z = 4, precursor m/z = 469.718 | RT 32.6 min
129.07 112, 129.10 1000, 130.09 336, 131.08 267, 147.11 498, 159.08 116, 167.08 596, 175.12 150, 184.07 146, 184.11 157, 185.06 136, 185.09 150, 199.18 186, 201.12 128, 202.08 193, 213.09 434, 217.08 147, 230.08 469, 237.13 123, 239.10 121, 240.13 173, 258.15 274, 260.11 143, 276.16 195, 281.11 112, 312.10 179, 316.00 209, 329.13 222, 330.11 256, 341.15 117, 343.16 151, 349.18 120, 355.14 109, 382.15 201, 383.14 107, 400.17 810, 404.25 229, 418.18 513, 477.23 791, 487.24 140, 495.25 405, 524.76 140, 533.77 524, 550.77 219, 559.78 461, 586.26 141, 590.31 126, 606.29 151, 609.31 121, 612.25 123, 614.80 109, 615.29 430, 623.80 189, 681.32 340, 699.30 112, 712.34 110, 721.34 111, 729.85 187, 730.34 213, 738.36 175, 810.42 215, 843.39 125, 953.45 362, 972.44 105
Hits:
#1 QMSAPDQEAERNDKEK | firm
Modified residues: none | Calculated mass: 1874.8429 Da | Intensity explained: 46% | Backbone bonds with an ion: 9 of 15 | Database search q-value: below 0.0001 | Residues whose order the peaks leave open: Q1-M2, S3-A4, A9-D13
Peak assignments: 147.11 y_1; 276.16 y_2; 404.25 y_3; 495.25 y_8++; 559.78 y_9++; 623.80 y_10++; 681.32 y_11++; 729.85 y_12++; 260.11 b_2; 418.18 b_4; 129.10 y_1-H2O; 130.09 y_1-NH3; 258.15 y_2-H2O; 550.77 y_9-H2O++; 614.80 y_10-H2O++; 615.29 y_10-NH3++; 721.34 y_12-NH3++; 329.13 b_3-H2O; 330.11 b_3-NH3; 400.17 b_4-H2O; 612.25 b_6-H2O; 341.15 internal-PDQ
Likely interfering peptide: NDLISQEHTSHK [z=3] - 230.08 b_2; 343.16 b_3; 609.31 y_5; 738.36 y_6; 953.45 y_8

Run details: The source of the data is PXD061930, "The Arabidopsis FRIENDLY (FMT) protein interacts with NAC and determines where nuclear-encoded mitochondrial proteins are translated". The sample was prepared from Arabidopsis thaliana. The sample: material: seedlings; time: 8 days growth, 6 h biotin labelling; medium: liquid medium; extract: streptavidin-purified biotinylated proteins, on-bead trypsin digest. Digestion protease: trypsin. Instrument = Q Exactive Plus.